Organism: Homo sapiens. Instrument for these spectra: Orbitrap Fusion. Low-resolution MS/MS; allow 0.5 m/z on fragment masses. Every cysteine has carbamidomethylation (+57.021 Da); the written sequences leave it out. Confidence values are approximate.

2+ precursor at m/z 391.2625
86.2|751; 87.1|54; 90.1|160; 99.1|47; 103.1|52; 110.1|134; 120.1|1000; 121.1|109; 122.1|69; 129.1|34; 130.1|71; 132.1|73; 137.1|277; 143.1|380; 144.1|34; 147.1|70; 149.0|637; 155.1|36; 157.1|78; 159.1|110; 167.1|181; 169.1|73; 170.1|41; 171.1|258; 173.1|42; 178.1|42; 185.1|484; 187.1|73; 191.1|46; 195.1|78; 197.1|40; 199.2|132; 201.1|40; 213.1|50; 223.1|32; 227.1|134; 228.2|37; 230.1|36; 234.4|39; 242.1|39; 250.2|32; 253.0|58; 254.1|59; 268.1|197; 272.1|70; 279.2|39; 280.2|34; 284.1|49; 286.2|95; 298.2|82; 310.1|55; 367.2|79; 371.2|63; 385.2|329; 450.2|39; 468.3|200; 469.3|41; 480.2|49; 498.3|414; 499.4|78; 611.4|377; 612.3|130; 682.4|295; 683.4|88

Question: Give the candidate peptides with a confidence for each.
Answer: VALLVTR[+10.0083]
How sure: 0.99

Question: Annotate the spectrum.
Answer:
86.2	imm(L/I)
185.1	y1
498.3	y4
143.1	a2
611.4	y5
385.2	y3
682.4	y6
171.1	b2
268.1	y2-H2O
167.1	y1-H2O
612.3	y5+i
286.2	y2
683.4	y6+i
367.2	y3-H2O
499.4	y4+i
284.1	b3
480.2	y4-H2O

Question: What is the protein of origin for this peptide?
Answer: 5-oxoprolinase (OPLAH, O14841), residues 96 to 102.

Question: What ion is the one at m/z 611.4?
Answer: For m/z 611.4, the assignment is y5: the last 5 residues (LLVTR), charge 1+.

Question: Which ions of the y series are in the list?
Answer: y1, y2, y3, y4, y5 and y6.

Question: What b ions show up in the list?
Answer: b2 and b3.